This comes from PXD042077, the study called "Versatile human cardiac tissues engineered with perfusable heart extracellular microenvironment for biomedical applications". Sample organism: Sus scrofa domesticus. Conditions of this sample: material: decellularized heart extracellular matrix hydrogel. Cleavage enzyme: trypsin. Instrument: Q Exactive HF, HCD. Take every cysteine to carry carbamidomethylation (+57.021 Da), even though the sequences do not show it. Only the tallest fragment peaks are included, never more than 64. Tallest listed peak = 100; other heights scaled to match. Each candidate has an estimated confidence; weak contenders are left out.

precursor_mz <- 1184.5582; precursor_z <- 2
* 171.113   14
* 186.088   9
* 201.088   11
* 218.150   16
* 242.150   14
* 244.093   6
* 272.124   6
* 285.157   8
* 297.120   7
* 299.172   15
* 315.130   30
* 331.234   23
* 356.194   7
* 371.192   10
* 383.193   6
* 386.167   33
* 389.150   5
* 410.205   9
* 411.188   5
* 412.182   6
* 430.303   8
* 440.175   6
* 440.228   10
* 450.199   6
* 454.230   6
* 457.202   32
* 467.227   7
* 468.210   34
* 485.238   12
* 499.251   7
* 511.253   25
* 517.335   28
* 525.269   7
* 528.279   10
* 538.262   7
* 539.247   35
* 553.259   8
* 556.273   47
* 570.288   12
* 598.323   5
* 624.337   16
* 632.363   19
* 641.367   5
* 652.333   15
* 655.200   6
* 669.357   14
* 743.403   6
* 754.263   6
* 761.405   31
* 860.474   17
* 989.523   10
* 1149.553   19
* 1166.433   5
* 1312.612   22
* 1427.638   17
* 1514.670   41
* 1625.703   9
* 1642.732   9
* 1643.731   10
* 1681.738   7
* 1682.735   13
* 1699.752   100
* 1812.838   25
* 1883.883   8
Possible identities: {"VAAENAIGQSDYCEVEDSVLAK": "99%"}
Chemical formula: C99H158N26O39S
Calculated monoisotopic mass: 2367.0900 Da
Mass error: +5.0 ppm
Intensity explained: 80%
Bond coverage: 19 of 21
Measured neutral mass: 2367.102 Da
Stretches of unproven order: V1-A2, A21-K22
Peak assignments:
  1699.752 y(15)
  556.273 b(6)
  1514.670 y(13)
  539.247 b(6)-NH3
  468.210 b(5)-NH3
  386.167 AAEN internal
  761.405 y(7)
  315.130 AEN internal
  517.335 y(5)
  1812.838 y(16)
  331.234 y(3)
  1312.612 y(11)
  632.363 y(6)
  1149.553 y(10)
  1427.638 y(12)
  860.474 y(8)
  218.150 y(2)
  299.172 NAI internal
  652.333 b(7)-NH3
  669.357 b(7)
  171.113 b(2)
  242.150 b(3)
  1682.735 y(15)-NH3
  485.238 b(5)
  201.088 AE internal
  989.523 y(9)
  528.279 a(6)
  371.192 b(4)
  1643.731 y(14) isotope
  186.088 NA internal
  1625.703 y(14)-NH3
  1642.732 y(14)
  430.303 y(4)
  1883.883 y(17)
  297.120 AEN-H2O internal
  1681.738 y(15)-H2O
  467.227 b(5)-H2O
  356.194 NAIG internal
  538.262 b(6)-H2O
  244.093 EN internal
  272.124 AAE internal
  641.367 a(7)
  389.150 CEV internal